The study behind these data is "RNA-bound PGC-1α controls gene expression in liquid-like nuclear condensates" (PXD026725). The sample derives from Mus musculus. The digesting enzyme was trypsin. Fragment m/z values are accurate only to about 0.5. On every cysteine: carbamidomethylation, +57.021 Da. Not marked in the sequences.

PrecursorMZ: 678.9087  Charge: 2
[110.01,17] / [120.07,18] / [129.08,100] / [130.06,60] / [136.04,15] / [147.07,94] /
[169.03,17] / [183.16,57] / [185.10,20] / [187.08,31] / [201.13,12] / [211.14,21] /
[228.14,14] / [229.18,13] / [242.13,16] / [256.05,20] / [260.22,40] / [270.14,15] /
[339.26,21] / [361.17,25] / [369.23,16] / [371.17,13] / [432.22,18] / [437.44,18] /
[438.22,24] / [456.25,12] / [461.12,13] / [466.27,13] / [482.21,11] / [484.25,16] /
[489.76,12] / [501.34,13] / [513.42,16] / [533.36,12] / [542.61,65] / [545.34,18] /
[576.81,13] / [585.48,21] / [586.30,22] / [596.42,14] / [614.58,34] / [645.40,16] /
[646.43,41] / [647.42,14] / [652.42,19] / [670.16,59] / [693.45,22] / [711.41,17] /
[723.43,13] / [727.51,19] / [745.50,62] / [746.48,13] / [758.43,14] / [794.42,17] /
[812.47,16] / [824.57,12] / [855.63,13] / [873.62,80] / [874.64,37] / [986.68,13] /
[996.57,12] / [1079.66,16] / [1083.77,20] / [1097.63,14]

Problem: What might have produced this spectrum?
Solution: EGSPIKVTLATLK (99%)

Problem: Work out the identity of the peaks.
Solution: {"y1-H2O": 129.08, "y1": 147.07, "y8": 873.62, "y10(2+)": 542.61, "y7": 745.50, "precursor-H2O(2+)": 670.16, "y6": 646.43, "y2": 260.22, "y8 iso1": 874.64, "y12(2+)": 614.58, "b2": 187.08, "y3": 361.17, "b7-H2O": 693.45, "b3-H2O": 256.05, "y10": 1083.77, "y7-H2O": 727.51, "y8(2+)": 437.44, "y5": 545.34, "y4": 432.22, "b2-H2O": 169.03, "b7": 711.41, "b8-H2O": 794.42, "y2-H2O": 242.13, "b5": 484.25, "b11-H2O": 1079.66, "b8": 812.47, "y6 iso1": 647.42, "b11": 1097.63, "b5-H2O": 466.27, "b4": 371.17, "y7 iso1": 746.48, "y8-H2O": 855.63, "y9": 986.68, "b10": 996.57, "a5": 456.25}

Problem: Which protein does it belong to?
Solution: Nucleophosmin (Npm1, Q61937), residues 68 to 80.

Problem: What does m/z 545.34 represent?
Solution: The ion observed at m/z 545.34 is y5. It represents the last 5 residues (LATLK), charge 1+.

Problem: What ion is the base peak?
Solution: What appears at m/z 129.08 is y1-H2O, namely the last residue (K), charge 1+ after loss of water.